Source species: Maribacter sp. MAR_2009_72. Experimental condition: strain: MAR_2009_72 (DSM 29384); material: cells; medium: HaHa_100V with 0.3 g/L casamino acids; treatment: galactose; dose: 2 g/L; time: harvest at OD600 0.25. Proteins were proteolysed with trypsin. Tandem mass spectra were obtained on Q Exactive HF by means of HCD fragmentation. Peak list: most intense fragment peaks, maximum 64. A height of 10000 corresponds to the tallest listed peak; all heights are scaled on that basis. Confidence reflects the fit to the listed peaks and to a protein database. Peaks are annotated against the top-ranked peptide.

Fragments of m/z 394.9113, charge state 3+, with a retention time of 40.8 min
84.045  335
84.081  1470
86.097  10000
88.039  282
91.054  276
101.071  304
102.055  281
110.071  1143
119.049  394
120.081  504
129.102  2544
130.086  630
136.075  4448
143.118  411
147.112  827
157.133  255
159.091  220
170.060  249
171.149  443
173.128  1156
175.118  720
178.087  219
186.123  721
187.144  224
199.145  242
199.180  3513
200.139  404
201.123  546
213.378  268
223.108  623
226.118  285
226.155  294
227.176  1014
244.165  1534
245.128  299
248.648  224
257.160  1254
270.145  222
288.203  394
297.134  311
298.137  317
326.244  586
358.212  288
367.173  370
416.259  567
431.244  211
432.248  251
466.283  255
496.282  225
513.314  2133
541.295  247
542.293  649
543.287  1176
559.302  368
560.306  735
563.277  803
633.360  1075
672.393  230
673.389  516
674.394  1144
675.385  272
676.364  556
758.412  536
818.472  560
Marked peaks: {"y(1) +R": 175.118, "y(2) +I": 288.203, "y(3) +Q": 416.259, "y(4) +P": 513.314, "y(4) 2+": 257.160, "y(7) +SSA": 758.412, "b(2) +II": 227.176, "b(3) +V": 326.244, "y(4)-NH3": 496.282, "y(4)-NH3 2+": 248.648, "a(2)": 199.180, "Imm-Q-NH3": 84.045, "Imm-L/I": 86.097, "Imm-Q": 101.071}
Matches:
1. IIVVSSAPQIR: 99%
Modified residues: none | Explained intensity: 41% | Bond coverage: 7 of 10 | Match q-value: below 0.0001 | Neutral mass: 1181.712 Da | Stretches of unproven order: S5-A7